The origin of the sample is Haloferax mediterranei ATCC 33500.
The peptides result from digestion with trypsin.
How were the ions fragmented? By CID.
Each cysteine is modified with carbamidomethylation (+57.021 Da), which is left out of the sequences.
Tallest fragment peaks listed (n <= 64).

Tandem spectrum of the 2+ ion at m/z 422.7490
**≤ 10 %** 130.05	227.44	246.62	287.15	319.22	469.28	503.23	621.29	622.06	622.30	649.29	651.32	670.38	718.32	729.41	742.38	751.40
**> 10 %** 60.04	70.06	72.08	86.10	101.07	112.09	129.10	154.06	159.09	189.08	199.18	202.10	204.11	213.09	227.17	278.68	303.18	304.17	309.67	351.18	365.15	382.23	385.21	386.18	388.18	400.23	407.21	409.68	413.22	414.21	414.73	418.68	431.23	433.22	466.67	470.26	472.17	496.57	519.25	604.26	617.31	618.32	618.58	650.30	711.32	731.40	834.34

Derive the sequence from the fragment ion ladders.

The precursor ion at m/z 422.7490 carries charge 2+, so its neutral mass is 843.483 Da.

Starting from water plus a proton (19.018), the y series reads from the C-terminus:
y2 304.17: +285.15 = a gap that may be E + R, or V + W (this step gives no order)
y4 519.25: +215.08 = a gap that may be N + T, or Q + S (this step gives no order)
y5 618.32: +99.07 = V
y6 731.40: +113.08 = L/I
The last y ion falls 113.09 short of MH+, which corresponds to L/I

In the b series, reading runs from the N-terminus and begins at a proton (1.007):
b2 227.17: +226.16 = a mass that would fit L/I + L/I
b(n) 670.38: +443.21 = unidentified residues
Interval from the last b ion to the full peptide (MH+ less H2O): 156.10 = R

From b 670.38, y 304.17 and the neutral mass: 129.05 = E

These steps get as far as LLV{215.08}ER, leaving the gaps open. L is written for L/I.

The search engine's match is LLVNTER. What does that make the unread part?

NT accounts for the 215.08 gap (calc. 215.091).
Its calculated mass is 843.481 Da, and the precursor gives 843.483.

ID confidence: 0.95
Assigned peaks:
- 72.08: imm V
- 86.10: imm L/I
- 112.09: imm R-NH3
- 199.18: a2
- 227.17: b2
- 304.17: y2
- 309.67: y5++
- 388.18: y3-NH3
- 519.25: y4
- 618.32: y5
- 670.38: b6
- 731.40: y6